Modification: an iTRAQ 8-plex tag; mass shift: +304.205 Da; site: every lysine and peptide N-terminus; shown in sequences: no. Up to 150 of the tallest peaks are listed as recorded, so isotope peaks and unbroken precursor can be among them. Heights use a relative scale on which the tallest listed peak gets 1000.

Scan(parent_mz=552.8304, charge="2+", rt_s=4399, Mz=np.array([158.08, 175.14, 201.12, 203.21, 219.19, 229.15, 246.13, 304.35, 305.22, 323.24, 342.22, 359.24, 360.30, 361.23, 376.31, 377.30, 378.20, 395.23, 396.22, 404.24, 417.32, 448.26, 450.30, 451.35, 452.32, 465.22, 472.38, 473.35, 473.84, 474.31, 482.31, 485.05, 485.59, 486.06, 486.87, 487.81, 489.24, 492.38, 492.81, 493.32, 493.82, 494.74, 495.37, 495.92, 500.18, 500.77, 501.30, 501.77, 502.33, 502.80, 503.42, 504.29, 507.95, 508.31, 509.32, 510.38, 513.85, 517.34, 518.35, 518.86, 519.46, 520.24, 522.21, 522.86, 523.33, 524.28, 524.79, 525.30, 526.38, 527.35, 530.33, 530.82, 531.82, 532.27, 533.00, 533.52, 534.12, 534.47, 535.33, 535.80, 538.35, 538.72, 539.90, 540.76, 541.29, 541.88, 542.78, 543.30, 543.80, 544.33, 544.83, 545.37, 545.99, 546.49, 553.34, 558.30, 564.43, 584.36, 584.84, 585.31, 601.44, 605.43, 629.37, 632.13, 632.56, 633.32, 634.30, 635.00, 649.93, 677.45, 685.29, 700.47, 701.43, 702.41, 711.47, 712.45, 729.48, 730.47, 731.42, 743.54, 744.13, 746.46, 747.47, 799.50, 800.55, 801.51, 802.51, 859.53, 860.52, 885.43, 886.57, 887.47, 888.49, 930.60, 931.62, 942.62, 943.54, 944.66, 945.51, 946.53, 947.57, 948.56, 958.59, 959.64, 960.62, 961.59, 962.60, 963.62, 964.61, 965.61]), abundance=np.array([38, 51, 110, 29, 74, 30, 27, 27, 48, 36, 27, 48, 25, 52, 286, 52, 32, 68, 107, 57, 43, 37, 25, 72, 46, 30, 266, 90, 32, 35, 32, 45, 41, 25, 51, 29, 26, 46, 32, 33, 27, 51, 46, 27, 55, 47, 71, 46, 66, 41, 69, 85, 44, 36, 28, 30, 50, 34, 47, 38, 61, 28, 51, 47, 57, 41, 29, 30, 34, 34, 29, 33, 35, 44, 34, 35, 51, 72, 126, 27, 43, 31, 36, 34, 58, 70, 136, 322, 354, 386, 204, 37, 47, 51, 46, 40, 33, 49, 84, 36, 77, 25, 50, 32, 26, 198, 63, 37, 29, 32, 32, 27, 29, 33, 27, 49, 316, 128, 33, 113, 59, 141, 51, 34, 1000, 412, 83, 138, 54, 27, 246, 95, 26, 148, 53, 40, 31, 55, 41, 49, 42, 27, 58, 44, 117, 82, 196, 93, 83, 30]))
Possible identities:
1) AQEILAR - fairly high, 90%
Modified residues: only the fixed ones
Monoisotopic mass: 1103.6606 Da
Mass error: -12.9 ppm
Backbone bonds with an ion: 6 of 6
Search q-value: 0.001
Protein match: Sodium/potassium-transporting ATPase subunit alpha-3 (Atp1a3, Q6PIC6)
Location: 58-64
Observed mass: 1103.646 Da
Residues the ladder does not order: none
Peak assignments: y1+ 175.14, y2+ 246.13, y3+ 359.24, b1+ 376.31, b1+ isotope 377.30, y4+ 472.38, y4+ isotope 473.35, b2+ 504.29, precursor-H2O++ 543.80, y5+ 601.44, a3+ 605.43, b3+ 633.32, b3+ isotope 634.30, y6-H2O+ 711.47, y6+ 729.48, y6+ isotope 730.47, b4+ 746.46, b4+ isotope 747.47, b5+ 859.53, b5+ isotope 860.52, b6+ 930.60, b6+ isotope 931.62

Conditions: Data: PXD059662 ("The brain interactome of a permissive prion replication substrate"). Sample species: Mus musculus. Digestion of the proteins employed trypsin. Note that the data were acquired on Orbitrap Fusion with CID fragmentation. MS2 resolution: low (0.5 m/z tolerance).